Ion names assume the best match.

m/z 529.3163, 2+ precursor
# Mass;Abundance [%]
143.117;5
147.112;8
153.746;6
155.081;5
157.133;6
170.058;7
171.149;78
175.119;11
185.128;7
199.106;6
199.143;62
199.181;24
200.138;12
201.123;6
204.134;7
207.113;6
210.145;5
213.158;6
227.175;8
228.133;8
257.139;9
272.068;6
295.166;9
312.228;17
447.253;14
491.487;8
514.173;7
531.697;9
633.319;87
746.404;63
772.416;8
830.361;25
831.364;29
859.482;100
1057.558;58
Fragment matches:
147.11 → y1 +K
204.13 → y2 +G
447.25 → y5 +SGV
633.32 → y7 +GE
746.40 → y8 +I
859.48 → y9 +L
199.14 → b2 +VV
312.23 → b3 +L
171.15 → a2
199.18 → int(LI-28)
213.16 → int(VL)
227.18 → int(LI)
Matches: {"VVLIGESGVGK": "99%"}
Modified residues: none; Chemical formula: C47H84N12O15; Monoisotopic mass: 1056.6179 Da; Matched intensity: 65%; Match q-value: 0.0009; Protein match: Ras-related protein Rab-25 (RAB25, P57735); Position in protein: 15-25; Species: Homo sapiens

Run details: The analysed material came from Homo sapiens. Sample conditions: strain: HCT116; material: cells; treatment: doxorubicin and biotin; dose: doxorubicin 1 µM; biotin 50 µM; time: 24 h; medium: McCoy's 5A with dialyzed FBS; extract: streptavidin enrichment of biotinylated proteins. Protease used: trypsin. The instrument was Q Exactive. Where isotope peaks gave a fragment's charge, it was converted to its singly charged m/z.